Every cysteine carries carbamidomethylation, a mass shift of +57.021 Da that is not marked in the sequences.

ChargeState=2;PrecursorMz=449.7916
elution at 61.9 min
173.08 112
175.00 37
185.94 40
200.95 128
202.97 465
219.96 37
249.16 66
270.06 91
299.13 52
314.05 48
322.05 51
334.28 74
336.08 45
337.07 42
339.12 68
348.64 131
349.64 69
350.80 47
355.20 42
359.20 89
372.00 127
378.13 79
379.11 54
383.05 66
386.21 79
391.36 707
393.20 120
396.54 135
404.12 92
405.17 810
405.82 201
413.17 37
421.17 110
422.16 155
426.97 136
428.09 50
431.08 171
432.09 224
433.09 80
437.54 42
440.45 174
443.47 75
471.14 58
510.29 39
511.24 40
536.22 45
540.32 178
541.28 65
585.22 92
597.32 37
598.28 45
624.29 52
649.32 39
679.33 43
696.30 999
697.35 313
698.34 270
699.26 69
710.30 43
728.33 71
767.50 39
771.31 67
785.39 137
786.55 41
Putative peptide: IGKQLGVIA, 99%
Mods: none | Molecular formula: C41H75N11O11 | Calculated mass: 897.5648 Da | Precursor mass error: +4.3 ppm | Share of listed intensity explained: 45% | Bond coverage: 8 of 8 | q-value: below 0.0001 | Organism: Escherichia coli
Ions assigned:
| m/z | ion |
|---|---|
| 202.97 | y2 |
| 359.20 | y4 |
| 728.33 | y7 |
| 785.39 | y8 |
| 393.20 | y8++ |
| 299.13 | b3 |
| 426.97 | b4 |
| 540.32 | b5 |
| 597.32 | b6 |
| 696.30 | b7 |
| 348.64 | b7++ |
| 405.17 | b8++ |
| 679.33 | b7-NH3 |
| 428.09 | b4 M+1 |
| 541.28 | b5 M+1 |
| 697.35 | b7 M+1 |
| 786.55 | y8 M+1 |

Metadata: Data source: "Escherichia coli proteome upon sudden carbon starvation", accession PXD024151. In terms of species, the sample is from Escherichia coli. Recorded for this sample: material: cells. Digestion protease: trypsin. Peptides were fragmented with CID and the spectra were recorded on LTQ Orbitrap Elite. MS2 resolution: low (0.5 m/z tolerance).